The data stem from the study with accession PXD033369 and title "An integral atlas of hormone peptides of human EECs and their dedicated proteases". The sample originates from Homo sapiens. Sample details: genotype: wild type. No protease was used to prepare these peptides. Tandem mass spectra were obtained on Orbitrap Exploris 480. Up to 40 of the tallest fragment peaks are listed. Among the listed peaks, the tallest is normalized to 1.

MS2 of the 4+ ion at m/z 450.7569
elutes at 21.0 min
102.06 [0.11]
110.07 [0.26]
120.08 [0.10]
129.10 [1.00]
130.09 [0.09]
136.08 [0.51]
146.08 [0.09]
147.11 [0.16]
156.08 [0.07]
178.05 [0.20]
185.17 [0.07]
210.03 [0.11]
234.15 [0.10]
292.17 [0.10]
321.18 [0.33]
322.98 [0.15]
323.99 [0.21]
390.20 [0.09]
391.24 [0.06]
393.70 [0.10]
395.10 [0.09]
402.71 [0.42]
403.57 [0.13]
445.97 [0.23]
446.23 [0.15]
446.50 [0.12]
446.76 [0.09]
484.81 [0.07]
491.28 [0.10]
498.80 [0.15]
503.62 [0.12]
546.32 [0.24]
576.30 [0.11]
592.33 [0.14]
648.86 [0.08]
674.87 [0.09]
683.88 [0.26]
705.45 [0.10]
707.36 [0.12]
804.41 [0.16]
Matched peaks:
110.07,immonium H
129.10,y(1)-H2O
130.09,y(1)-NH3
136.08,immonium Y
147.11,y(1)
234.15,y(2)
292.17,b(2)
321.18,y(3)
391.24,b(3)
393.70,y(8)-H2O^2
402.71,y(8)^2
403.57,b(10)^3
446.50,parent-NH3^4
491.28,y(5)
498.80,b(8)^2
503.62,y(14)^3
546.32,y(15)^3
592.33,y(6)
648.86,y(12)^2
674.87,b(12)-H2O^2
683.88,b(12)^2
707.36,y(7)
804.41,y(8)
Call: YKVLKQVHPDTGISSK
ID confidence: 99%
Other candidates: none
Modified residues: none; Calculated mass: 1798.9941 Da; Error: +2.4 ppm; Intensity explained: 71%; Bond coverage: 12 of 15; Measured neutral mass: 1798.998 Da